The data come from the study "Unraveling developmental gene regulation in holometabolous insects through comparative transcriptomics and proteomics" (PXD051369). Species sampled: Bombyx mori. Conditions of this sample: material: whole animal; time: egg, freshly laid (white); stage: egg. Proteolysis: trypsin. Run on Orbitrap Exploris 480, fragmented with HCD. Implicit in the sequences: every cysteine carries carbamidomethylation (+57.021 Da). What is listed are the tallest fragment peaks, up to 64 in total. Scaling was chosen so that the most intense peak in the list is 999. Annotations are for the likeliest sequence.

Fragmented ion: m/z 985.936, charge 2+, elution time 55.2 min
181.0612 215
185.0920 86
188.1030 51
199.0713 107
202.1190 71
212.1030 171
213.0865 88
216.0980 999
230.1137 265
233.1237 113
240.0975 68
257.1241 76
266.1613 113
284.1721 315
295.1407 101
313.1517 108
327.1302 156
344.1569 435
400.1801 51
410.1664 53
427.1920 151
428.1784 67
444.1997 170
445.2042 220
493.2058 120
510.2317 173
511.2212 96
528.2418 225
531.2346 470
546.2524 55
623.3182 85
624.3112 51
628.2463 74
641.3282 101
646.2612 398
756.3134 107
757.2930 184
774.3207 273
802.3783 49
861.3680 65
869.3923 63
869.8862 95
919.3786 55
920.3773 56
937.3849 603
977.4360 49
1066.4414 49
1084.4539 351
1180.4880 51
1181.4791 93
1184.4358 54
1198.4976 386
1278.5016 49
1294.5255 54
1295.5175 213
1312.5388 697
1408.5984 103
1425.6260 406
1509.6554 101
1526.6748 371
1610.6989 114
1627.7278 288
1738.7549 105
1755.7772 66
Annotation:
y_2+ +HK 284.1721
y_3+ +C 444.1997
y_4+ +S 531.2346
y_5+ +D 646.2612
y_6+ +Q 774.3207
y_7+ +Y 937.3849
y_8+ +F 1084.4539
y_9+ +N 1198.4976
y_10+ +N 1312.5388
y_11+ +L 1425.6260
y_12+ +T 1526.6748
y_13+ +T 1627.7278
y_14+ +Q 1755.7772
b_2+ +SQ 216.0980
b_3+ +Q 344.1569
b_4+ +T 445.2042
b_5+ +T 546.2524
y_2-H2O+ 266.1613
y_5-H2O+ 628.2463
y_6-H2O+ 756.3134
y_6-NH3+ 757.2930
y_7-H2O+ 919.3786
y_8-H2O+ 1066.4414
y_9-H2O+ 1180.4880
y_9-NH3+ 1181.4791
y_10-H2O+ 1294.5255
y_10-NH3+ 1295.5175
y_11-NH3+ 1408.5984
y_13-NH3+ 1610.6989
y_14-NH3+ 1738.7549
y_14-H2O++ 869.3923
y_14-NH3++ 869.8862
b_2-NH3+ 199.0713
b_3-NH3+ 327.1302
b_4-H2O+ 427.1920
b_4-NH3+ 428.1784
b_5-H2O+ 528.2418
b_6-H2O+ 641.3282
b_13-H2O+ 1509.6554
a_2+ 188.1030
int. QT-CO 202.1190
int. QT-H2O 212.1030
int. QT 230.1137
int. QQ 257.1241
y_7-H2O+ 13C 920.3773
Peptide call: SQQTTLNNFYQDSCHK
Posterior probability: 99%
Modifications: only the fixed ones
Calculated mass: 1969.8588 Da
Matched intensity: 85%
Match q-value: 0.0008
Specificity: one end was not made by the enzyme
Residues whose order the peaks leave open: S1-Q2, H15-K16